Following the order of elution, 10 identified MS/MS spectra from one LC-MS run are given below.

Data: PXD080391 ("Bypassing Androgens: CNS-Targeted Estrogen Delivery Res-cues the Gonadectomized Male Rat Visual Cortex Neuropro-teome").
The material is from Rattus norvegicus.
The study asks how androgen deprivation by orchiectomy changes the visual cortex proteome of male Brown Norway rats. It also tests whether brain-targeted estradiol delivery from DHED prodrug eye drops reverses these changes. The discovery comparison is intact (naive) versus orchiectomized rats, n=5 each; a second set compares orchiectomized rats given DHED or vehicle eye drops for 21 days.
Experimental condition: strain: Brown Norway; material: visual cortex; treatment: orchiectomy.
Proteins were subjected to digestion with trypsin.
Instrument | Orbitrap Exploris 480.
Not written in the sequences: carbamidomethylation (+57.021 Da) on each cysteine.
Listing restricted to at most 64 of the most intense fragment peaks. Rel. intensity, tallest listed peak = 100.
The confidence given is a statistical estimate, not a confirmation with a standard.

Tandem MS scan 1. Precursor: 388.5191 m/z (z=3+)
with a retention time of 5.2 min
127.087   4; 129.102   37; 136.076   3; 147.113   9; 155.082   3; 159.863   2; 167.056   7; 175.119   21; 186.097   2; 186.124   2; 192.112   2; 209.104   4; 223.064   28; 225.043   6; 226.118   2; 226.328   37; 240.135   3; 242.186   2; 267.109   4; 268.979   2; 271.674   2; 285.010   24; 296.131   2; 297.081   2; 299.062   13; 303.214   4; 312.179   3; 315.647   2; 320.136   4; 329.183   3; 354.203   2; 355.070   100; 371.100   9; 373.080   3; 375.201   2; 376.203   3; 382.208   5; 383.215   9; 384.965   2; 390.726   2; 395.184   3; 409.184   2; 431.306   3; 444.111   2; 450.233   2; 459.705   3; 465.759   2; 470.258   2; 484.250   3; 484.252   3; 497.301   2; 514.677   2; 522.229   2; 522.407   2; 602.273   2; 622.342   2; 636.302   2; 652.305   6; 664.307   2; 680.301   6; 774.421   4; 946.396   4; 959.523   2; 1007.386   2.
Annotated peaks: 147.113: y1; 484.252: y4; 522.229: b4; 680.301: b6; 409.184: b7²⁺; 946.396: b8; 129.102: y1-H2O; 329.183: y3-H2O; 296.131: b5-H2O²⁺; 652.305: a6; 136.076: imm Y
Assignment: YRDSSAHEAK - highly likely
Intensity explained: 17%
Cleavages seen: 5 of 9
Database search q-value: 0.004

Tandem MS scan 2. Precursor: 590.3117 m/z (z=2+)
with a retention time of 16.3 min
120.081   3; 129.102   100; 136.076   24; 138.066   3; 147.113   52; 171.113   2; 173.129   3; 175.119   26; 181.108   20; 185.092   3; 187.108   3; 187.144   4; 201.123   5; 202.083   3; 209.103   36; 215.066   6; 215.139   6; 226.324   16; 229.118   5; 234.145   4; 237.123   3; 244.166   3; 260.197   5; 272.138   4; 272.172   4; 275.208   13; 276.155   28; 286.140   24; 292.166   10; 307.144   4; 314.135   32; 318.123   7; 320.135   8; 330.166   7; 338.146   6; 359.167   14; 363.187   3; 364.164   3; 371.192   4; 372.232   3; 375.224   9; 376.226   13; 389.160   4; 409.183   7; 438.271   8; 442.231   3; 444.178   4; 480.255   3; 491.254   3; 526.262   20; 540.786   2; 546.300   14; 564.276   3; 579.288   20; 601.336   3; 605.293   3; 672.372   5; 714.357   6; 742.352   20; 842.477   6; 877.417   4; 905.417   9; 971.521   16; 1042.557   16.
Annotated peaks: 147.113: y1; 275.208: y2; 438.271: y3; 601.336: y4; 672.372: y5; 842.477: y7; 971.521: y8; 1042.557: y9; 209.103: b2; 338.146: b3; 409.183: b4; 579.288: b6; 742.352: b7; 905.417: b8; 129.102: y1-H2O; 320.135: b3-H2O; 181.108: a2; 714.357: a7; 877.417: a8; 371.192: int. AEAV; 526.262: int. AYYK; 136.076: imm Y
Assignment: HAEAVAYYKK - almost certain
Intensity explained: 57%
Cleavages seen: 9 of 9
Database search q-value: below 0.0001
Source protein: Small glutamine-rich tetratricopeptide repeat-containing protein alpha (Sgta, O70593)

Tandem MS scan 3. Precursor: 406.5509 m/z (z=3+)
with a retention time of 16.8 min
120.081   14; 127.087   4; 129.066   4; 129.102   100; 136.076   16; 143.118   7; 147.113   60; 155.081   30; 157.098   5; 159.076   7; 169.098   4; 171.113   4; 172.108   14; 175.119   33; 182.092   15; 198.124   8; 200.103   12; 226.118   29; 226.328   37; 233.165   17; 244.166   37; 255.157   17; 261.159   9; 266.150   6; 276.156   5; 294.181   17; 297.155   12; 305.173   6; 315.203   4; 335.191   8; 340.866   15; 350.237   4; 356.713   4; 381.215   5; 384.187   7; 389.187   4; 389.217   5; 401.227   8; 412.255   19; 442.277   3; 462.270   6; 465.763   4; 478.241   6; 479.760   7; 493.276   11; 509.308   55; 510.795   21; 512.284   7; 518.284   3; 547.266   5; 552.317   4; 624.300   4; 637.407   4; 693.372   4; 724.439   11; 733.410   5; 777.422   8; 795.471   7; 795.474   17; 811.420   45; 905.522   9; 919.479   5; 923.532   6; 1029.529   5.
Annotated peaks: 147.113: y1; 276.156: y2; 518.284: y4; 733.410: y6; 919.479: y8; 171.113: b2; 129.102: y1-H2O; 1029.529: y9-H2O; 143.118: a2
Assignment: VAQADSKIEEK - highly likely
Intensity explained: 22%
Cleavages seen: 6 of 10
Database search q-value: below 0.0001
Source protein: RALBP1 associated Eps domain containing 1 (Reps1, A0ABK0LDV5)
Likely interfering peptide: QAPQASKPPAPK, charge 3, m/z 407.23; its peaks: 200.103: b2; 244.166: y2; 297.155: b3; 315.203: y3; 412.255: y4; 509.308: y5; 637.407: y6; 724.439: y7; 795.474: y8; 923.532: y9

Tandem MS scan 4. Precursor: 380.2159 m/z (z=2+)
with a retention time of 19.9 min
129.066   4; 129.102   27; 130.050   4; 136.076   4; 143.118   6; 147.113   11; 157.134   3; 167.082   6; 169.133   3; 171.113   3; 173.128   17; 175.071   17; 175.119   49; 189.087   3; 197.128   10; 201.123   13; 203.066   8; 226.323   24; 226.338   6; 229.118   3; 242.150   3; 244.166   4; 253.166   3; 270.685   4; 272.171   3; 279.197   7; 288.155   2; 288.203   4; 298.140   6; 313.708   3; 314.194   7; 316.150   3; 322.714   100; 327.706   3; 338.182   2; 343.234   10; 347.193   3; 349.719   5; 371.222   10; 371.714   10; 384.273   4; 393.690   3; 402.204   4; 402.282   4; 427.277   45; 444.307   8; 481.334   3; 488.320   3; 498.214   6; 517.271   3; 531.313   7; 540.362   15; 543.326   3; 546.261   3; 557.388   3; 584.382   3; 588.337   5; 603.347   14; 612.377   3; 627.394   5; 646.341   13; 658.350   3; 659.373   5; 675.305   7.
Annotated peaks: 147.113: y1; 343.234: y3; 531.313: y5; 646.341: y6; 229.118: b2; 316.150: b3; 129.102: y1-H2O; 298.140: b3-H2O; 201.123: a2; 288.155: a3
Assignment: IDSTPVK - highly likely
Intensity explained: 16%
Cleavages seen: 5 of 6
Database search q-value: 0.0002

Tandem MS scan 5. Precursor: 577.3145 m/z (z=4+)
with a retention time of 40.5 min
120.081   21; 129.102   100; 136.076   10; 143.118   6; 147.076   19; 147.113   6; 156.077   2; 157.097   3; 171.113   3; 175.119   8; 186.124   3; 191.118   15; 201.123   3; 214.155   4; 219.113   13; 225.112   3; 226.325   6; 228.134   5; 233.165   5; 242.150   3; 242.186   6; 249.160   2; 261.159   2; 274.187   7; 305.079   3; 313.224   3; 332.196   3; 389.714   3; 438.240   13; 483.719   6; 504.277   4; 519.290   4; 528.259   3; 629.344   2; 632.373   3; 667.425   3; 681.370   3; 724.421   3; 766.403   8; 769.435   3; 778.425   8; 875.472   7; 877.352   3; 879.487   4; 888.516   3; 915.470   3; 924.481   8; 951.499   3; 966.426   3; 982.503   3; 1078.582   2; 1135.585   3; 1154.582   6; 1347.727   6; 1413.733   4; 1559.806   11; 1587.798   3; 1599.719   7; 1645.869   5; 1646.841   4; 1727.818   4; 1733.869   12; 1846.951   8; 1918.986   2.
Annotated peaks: 147.076: y1; 332.196: y3; 1347.727: y12; 1559.806: y14; 1646.841: y15; 1733.869: y16; 1846.951: y17; 242.186: b2; 313.224: b3; 915.470: y17-NH3²⁺; 120.081: imm F
Assignment: IKAFLSSPDHLNRPINGNGKQ - highly likely
Intensity explained: 22%
Cleavages seen: 9 of 20
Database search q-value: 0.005

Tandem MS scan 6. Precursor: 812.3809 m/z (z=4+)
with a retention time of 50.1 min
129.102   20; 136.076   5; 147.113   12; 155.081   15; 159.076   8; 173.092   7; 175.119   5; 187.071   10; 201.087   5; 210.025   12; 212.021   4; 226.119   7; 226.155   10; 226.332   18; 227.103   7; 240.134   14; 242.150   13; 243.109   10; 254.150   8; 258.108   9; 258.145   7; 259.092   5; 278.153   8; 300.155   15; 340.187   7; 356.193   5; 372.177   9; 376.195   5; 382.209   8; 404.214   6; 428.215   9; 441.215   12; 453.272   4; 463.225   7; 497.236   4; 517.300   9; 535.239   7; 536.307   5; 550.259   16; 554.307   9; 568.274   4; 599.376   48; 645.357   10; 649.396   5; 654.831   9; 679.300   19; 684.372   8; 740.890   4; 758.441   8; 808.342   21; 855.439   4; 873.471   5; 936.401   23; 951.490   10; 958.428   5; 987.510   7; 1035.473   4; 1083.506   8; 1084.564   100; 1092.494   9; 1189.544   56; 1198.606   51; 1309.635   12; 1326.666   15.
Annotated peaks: 175.119: y1; 376.195: y3; 463.225: y4; 550.259: y5; 679.300: y6; 808.342: y7; 936.401: y8; 1035.473: y9; 1092.494: y10; 1189.544: y11; 159.076: b2; 258.145: b3; 240.134: b3-H2O; 226.119: int. APG; 254.150: int. PGV; 356.193: int. VQQ; 382.209: int. PGVQ
Assignment: GTVEGSVQQVQEEKEAEASAPGVQEESSSNR - highly likely
Intensity explained: 28%
Cleavages seen: 12 of 30
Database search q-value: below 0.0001
Source protein: PHD finger protein 24 (Phf24, A0A8I6GMB9)

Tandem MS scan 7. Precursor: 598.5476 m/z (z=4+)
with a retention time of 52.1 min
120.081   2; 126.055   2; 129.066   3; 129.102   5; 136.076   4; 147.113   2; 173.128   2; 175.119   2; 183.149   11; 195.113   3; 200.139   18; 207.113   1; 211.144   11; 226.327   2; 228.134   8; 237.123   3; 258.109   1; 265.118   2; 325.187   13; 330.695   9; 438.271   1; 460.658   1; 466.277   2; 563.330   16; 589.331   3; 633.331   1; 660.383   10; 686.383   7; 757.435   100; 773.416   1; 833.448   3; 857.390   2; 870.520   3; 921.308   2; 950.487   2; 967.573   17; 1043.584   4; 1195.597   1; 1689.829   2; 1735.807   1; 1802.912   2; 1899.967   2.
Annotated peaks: 175.119: y1; 633.331: y6; 833.448: y8; 1043.584: y10; 1689.829: y16; 1802.912: y17; 1899.967: y18; 950.487: y18²⁺; 129.066: b2; 258.109: b3; 136.076: imm Y
Assignment: GAEYAPLEEGHGHPLSLGNTSVR - highly likely
Intensity explained: 9%
Cleavages seen: 9 of 22
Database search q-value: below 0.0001
Source protein: Probable proton-coupled zinc antiporter SLC30A3 (Slc30a3, Q6QIX3)
Likely interfering peptide: NLPLPPPPPPR, charge 2, m/z 597.85; its peaks: 228.134: b2; 325.187: b3; 438.271: b4; 466.277: y4; 563.330: y5; 660.383: y6; 757.435: y7; 870.520: y8; 967.573: y9

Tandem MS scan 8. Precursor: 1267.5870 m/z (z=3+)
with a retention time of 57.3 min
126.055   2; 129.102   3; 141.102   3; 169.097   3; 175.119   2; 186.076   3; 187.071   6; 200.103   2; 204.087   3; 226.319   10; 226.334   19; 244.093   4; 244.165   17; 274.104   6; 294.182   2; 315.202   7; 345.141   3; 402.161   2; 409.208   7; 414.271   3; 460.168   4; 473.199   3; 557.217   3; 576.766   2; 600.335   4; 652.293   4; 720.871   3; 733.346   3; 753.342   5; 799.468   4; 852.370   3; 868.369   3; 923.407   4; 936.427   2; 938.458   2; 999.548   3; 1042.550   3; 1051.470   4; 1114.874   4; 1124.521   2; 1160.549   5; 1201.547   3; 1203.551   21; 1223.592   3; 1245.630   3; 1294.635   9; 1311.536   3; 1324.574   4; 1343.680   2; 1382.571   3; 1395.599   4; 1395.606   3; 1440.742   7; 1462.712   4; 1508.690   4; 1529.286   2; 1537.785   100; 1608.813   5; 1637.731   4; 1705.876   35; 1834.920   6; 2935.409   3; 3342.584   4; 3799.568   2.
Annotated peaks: 244.165: y2; 315.202: y3; 414.271: y4; 600.335: y6; 799.468: y8; 999.548: y10; 1343.680: y13; 1440.742: y14; 720.871: y14²⁺; 1537.785: y15; 1608.813: y16; 1705.876: y17; 1834.920: y18; 187.071: b2; 244.093: b3; 460.168: b5; 557.217: b6; 753.342: b8; 129.102: y1-H2O; 141.102: int. PA-CO; 169.097: int. PA; 200.103: int. AAG; 274.104: int. GES; 294.182: int. PPV; 345.141: int. SQE
Assignment: GEGESPPVNGADEAAGATGDAIEPAPPSQEAEAKGEVAPK - highly likely
Intensity explained: 58%
Cleavages seen: 17 of 39
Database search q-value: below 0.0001
Source protein: MARCKS-related protein (Marcksl1, Q9EPH2)

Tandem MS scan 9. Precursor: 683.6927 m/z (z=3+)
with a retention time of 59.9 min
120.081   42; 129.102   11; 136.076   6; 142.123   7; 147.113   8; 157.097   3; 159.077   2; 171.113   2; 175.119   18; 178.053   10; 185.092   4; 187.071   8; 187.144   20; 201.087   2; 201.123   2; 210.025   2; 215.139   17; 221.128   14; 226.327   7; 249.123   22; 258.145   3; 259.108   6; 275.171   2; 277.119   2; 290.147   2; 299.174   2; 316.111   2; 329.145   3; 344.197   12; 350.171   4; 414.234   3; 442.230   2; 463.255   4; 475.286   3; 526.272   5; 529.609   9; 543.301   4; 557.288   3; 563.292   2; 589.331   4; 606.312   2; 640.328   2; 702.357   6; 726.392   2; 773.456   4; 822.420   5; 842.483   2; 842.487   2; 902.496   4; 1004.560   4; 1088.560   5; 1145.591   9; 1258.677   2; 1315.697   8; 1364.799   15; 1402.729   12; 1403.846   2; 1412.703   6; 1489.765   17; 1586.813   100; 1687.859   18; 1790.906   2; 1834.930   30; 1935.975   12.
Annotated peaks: 175.119: y1; 290.147: y2; 543.301: y4; 842.483: y7; 1145.591: y10; 1258.677: y11; 1315.697: y12; 1402.729: y13; 1489.765: y14; 1586.813: y15; 1687.859: y16; 563.292: y16³⁺; 1834.930: y17; 1935.975: y18; 215.139: b2; 463.255: b4; 526.272: y4-NH3; 726.392: y6-NH3; 344.197: b3-H2O; 187.144: a2; 157.097: int. PS-CO; 171.113: int. GI; 185.092: int. PS; 201.123: int. IS; 221.128: int. TF-CO; 249.123: int. TF; 258.145: int. SGI; 329.145: int. PSSG; 350.171: int. TFT; 442.230: int. PSSGI; 120.081: imm F
Assignment: ITFTPSSGISSEVTVPRDR - almost certain
Intensity explained: 72%
Cleavages seen: 13 of 18
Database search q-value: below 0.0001
Source protein: Tenascin-R (Tnr, Q05546)
Likely interfering peptide: EFGEEALNSLQK, charge 2, m/z 682.84; its peaks: 147.113: y1; 275.171: y2; 277.119: b2; 475.286: y4; 589.331: y5; 773.456: y7; 902.496: y8; 1088.560: y10

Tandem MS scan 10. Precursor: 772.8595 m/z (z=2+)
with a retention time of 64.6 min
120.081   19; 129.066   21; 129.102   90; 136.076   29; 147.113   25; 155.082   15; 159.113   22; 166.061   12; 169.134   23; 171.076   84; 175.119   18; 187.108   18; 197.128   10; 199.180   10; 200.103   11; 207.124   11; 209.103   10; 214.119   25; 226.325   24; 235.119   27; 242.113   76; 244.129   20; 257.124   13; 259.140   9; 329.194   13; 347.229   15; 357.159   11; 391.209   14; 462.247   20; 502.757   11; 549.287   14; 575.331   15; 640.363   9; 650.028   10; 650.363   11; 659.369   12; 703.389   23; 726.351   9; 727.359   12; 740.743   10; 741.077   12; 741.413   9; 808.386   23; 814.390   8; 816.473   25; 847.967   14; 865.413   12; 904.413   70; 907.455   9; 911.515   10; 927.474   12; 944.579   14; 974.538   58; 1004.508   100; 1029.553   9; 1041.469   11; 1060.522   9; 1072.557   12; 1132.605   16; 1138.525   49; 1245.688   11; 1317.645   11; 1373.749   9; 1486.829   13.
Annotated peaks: 175.119: y1; 904.413: y6; 1041.469: y7; 1138.525: y8; 187.108: b2; 244.129: b3; 159.113: a2; 136.076: imm Y
Assignment: SVGYPHPEWMWR - almost certain
Intensity explained: 17%
Cleavages seen: 6 of 11
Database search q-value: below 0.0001
Source protein: Neuroplastin (Nptn, P97546)